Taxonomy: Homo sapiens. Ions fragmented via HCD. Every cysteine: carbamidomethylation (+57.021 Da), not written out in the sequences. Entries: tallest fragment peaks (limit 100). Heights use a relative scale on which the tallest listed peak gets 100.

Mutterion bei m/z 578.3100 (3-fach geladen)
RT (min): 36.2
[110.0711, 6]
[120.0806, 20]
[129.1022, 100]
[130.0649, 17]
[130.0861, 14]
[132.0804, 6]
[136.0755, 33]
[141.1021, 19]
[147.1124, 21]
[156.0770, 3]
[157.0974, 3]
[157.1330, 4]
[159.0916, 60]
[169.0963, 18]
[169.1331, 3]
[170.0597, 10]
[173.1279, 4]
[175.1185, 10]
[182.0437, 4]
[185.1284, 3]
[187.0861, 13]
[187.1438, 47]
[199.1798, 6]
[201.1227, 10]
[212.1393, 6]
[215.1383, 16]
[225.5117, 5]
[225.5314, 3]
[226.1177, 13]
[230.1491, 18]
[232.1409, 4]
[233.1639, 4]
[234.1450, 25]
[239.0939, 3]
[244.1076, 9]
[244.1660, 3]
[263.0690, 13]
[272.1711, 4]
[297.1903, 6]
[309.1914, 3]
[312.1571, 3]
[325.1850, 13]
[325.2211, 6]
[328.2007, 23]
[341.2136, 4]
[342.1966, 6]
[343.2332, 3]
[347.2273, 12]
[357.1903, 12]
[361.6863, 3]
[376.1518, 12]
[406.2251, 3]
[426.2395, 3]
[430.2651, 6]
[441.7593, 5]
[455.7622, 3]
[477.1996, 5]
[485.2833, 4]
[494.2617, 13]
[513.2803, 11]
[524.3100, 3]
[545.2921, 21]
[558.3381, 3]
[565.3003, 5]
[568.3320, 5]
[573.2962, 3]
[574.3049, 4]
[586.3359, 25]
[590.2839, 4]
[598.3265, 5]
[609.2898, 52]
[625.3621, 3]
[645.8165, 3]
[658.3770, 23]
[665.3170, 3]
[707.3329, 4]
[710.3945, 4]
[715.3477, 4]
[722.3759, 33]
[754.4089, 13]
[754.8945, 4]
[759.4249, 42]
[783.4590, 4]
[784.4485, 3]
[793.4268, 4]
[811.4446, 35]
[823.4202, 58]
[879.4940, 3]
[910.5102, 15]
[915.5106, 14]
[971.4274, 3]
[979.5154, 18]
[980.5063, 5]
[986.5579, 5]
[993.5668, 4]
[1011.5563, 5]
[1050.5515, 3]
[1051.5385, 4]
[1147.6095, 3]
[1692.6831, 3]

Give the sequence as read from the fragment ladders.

With a charge of 3+, the precursor at m/z 578.3100 amounts to 1731.908 Da as a neutral molecule.

y series, read from the C-terminus, starting from water plus a proton (19.018):
y1 147.1124: +128.0946 = K
y2 234.1450: +87.0326 = S
y3 347.2273: +113.0823 = L/I
y4 494.2617: +147.0344 = M(+15.99)
y5 609.2898: +115.0281 = D
y6 722.3759: +113.0861 = L/I
y7 823.4202: +101.0443 = T
y ion 979.5154: +156.0952 = a gap that could be R, or G + V
y ion 1050.5515: +71.0361 = A
y ion 1147.6095: +97.0580 = P
From the last y ion to the intact peptide (MH+): 585.31 = an open gap

b ions in order from the N-terminus, measured from a proton (1.007):
b2 230.1491: +229.1418 = a gap that could be K + T
b3 343.2332: +113.0841 = L/I
b5 586.3359: +243.1027 = a gap that could be D + K, or D + Q, or E + N, or G + W
b ion 811.4446: +225.1087 = a gap that could be P + Q
b ion 910.5102: +99.0656 = V
b ion 1011.5563: +101.0461 = T

b 811.4446 plus y 979.5154 differs from the neutral mass plus two protons by 57.04 = G

Reading, N- to C-terminus: [gap 229.1418]L[gap 243.1027]PAGVTLDM(+15.99)LSK (unresolved stretches are given as masses). I and L are not distinguished.

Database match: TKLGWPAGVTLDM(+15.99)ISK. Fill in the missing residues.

TK weighs 229.143, for the gap of 229.1418.
GW weighs 243.101, for the gap of 243.1027.
Total: 1731.923 Da calculated, 1731.908 Da from the precursor.

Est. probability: 90%
Labelled peaks:
y1 147.1124
y2 234.1450
y3 347.2273
y4 494.2617
y5 609.2898
y6 722.3759
y6^2 361.6863
y7 823.4202
y9 979.5154
y10 1050.5515
y11 1147.6095
y11^2 574.3049
b2 230.1491
b3 343.2332
b5 586.3359
b6^2 342.1966
b8 811.4446
b8^2 406.2251
b9 910.5102
b9^2 455.7622
b10 1011.5563
y1-H2O 129.1022
y1-NH3 130.0861
y4-CH4SO 430.2651
y5-CH4SO 545.2921
y6-CH4SO 658.3770
y7-CH4SO 759.4249
y9-CH4SO 915.5106
y11-H2O^2 565.3003
b2-H2O 212.1393
b3-H2O 325.2211
b5-H2O 568.3320
b8-H2O 793.4268
a5 558.3381
int PAG 226.1177
int PAGV 325.1850
int LGW 357.1903
int LDM(+15.99) 376.1518
int TLDM(+15.99) 477.1996
int KLGW 485.2833
Imm-W 159.0916